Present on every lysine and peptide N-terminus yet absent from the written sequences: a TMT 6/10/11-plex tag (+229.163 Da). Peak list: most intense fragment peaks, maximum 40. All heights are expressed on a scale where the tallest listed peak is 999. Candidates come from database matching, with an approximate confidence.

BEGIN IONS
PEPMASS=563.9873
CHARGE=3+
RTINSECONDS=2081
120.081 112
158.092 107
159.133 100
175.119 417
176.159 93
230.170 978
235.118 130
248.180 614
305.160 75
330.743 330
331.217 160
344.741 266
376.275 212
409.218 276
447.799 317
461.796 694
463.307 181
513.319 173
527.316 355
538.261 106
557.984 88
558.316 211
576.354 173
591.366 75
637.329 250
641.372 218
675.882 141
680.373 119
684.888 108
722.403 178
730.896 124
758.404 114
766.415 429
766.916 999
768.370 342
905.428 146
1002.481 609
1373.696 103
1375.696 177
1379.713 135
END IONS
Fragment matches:
120.081,imm. F
158.092,y1-NH3
175.119,y1
230.170,whole tag
235.118,int(PH)
305.160,y2-NH3
331.217,b1
344.741,b2++
409.218,y3
461.796,b4++
527.316,b5++
538.261,y4
557.984,precursor-H2O+++
558.316,precursor-NH3+++
637.329,y5
641.372,b7++
675.882,b8-H2O++
680.373,y9++
684.888,b8++
768.370,y6
905.428,y7
1002.481,y8
Likeliest peptide: TKPHMVESFR
Certainty: 99%
Chemical formula: C70[13C]8H126N18[15N]2O19S; Share of listed intensity explained: 57%; Backbone bonds with an ion: 9 of 9; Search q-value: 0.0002; Stretches of unproven order: none

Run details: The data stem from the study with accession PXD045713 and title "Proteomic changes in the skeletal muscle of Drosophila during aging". Biological source: Drosophila melanogaster. Digestion of the proteins employed trypsin. Data were collected with HCD fragmentation on Orbitrap Fusion.